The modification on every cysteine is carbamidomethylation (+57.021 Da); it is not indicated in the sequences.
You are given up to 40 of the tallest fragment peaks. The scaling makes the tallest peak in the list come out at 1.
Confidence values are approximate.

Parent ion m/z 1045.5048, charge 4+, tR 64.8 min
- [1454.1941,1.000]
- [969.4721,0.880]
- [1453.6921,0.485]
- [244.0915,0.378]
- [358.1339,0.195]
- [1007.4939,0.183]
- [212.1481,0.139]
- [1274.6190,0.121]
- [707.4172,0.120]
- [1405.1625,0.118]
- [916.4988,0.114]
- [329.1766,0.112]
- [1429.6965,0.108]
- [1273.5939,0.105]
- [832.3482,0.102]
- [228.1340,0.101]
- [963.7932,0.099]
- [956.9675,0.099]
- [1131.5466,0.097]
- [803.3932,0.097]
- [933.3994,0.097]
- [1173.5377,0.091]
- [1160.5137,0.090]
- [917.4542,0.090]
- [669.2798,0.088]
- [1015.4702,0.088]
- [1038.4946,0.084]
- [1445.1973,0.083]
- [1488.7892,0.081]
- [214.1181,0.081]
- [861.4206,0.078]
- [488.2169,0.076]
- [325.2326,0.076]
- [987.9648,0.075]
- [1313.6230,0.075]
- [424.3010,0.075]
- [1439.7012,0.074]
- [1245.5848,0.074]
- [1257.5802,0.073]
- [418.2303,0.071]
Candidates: {"NENPVDYTVQIPPSTTYAITPMKRPMEEDGEEKSPSK": 0.90}
Modified residues: none
Precursor mass error: +1.8 ppm
Intensity explained: 69%
Bonds covered: 13 of 36
Species: Homo sapiens
Precursor neutral mass: 4177.990 Da
Residues whose order the peaks leave open: N1-E2, P4-D6, V9-Q10, P13-I19, P21-R24, P25-D29, G30-K33, S34-K37
Peak labels: 228.1340 (int(VQ)), 244.0915 (b2), 329.1766 (y6-H2O²⁺), 358.1339 (b3), 418.2303 (y4), 488.2169 (y13³⁺), 669.2798 (b6), 832.3482 (b7), 861.4206 (y8), 933.3994 (b8), 969.4721 (y26³⁺), 987.9648 (y17²⁺), 1038.4946 (y18²⁺), 1160.5137 (b10), 1273.5939 (b11), 1274.6190 (y34³⁺), 1405.1625 (y25²⁺), 1445.1973 (y26-NH3²⁺), 1453.6921 (y26²⁺), 1454.1941 (y26²⁺ M+1)

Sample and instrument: The sample analysed here came from Homo sapiens. Recorded for this sample: extract: whole proteome; method: triplex SILAC (light/medium/heavy), basic reversed-phase fractionation, Q Exactive; silac mix: light lenalidomide 1 uM, medium lenalidomide 10 uM, heavy DMSO; fraction: 07. For digestion, trypsin was used. Precursor fragmentation: HCD.